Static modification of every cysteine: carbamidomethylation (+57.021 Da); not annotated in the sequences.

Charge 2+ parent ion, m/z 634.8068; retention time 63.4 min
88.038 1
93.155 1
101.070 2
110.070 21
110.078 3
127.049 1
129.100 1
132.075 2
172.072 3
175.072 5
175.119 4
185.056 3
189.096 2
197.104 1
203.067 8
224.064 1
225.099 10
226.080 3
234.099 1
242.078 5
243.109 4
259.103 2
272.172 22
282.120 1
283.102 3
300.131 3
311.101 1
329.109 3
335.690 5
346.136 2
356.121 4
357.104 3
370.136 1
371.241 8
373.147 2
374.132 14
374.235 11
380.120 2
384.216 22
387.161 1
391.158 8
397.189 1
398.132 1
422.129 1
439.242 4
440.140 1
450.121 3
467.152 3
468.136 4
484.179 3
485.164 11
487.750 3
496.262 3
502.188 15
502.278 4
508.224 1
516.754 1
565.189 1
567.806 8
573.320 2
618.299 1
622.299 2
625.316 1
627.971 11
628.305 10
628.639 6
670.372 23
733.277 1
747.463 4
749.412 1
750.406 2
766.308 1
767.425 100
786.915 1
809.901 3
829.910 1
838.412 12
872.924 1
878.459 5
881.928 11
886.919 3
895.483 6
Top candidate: DSGNQPPAMVPR
Assignment confidence: 99%
Not ruled out: none
Modified residues: none; Chemical formula: C52H85N17O18S; Calculated mass: 1267.5979 Da; Precursor error: +0.9 ppm; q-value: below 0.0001; Protein: Glutathione S-transferase kappa 1 (Gstk1, Q9DCM2); Protein positions: 50-61; Neutral mass: 1267.599 Da; Stretches of unproven order: D1-S2, G3-N4
Marked peaks: y7 (767.425); y6 (670.372); y2 (272.172); y7(2+) (384.216); b5 (502.188); b4 (374.132); b5-NH3 (485.164); b2 (203.067); y3 (371.241); y8 (895.483); y8-NH3 (878.459); b3-H2O (242.078); a2 (175.072); y6(2+) (335.690); y1 (175.119); b4-H2O (356.121); y4 (502.278); internal NQ (243.109); internal PPAMV (496.262); internal GN (172.072); internal GNQ (300.131); b5-H2O (484.179); b4-NH3 (357.104); b2-H2O (185.056); y5 (573.320); a4 (346.136); internal SGN (259.103); imm. Q (101.070); internal PPAM (397.189); internal SGNQ (387.161); a1 (88.038)

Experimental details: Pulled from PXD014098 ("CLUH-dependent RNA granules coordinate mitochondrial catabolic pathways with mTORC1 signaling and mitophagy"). The biological source of the sample is Mus musculus. Experimental condition: material: primary hepatocytes; genotype: liver-specific Cluh knockout. The enzyme used for digestion was trypsin. The peptide ions were fragmented by HCD; the mass spectrometer was Q Exactive.